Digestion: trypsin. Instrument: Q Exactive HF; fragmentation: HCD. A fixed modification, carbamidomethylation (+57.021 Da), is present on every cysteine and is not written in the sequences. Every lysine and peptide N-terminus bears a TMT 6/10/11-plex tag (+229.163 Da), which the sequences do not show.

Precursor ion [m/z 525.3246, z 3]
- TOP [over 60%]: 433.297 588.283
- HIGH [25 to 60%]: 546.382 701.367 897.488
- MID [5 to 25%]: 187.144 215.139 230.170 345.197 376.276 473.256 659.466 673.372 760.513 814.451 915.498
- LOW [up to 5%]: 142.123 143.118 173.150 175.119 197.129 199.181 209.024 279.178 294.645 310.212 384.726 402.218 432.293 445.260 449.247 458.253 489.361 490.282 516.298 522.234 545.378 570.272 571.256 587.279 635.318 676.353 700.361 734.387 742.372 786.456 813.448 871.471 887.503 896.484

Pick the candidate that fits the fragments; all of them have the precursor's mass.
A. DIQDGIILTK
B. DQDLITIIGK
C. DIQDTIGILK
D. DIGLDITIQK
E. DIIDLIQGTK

DQDLITIIGK, choice B.

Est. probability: 0.99
Peak identities: 376.28 [y1] | 433.30 [y2] | 546.38 [y3] | 659.47 [y4] | 760.51 [y5] | 345.20 [b1] | 473.26 [b2] | 588.28 [b3] | 701.37 [b4] | 814.45 [b5] | 915.50 [b6] | 570.27 [b3-H2O] | 571.26 [b3-NH3] | 897.49 [b6-H2O] | 445.26 [a2] | 673.37 [a4] | 786.46 [a5] | 887.50 [a6] | 187.14 [internal-IT-CO] | 197.13 [internal-IT-H2O] | 215.14 [internal-IT] | 230.17 [intact tag]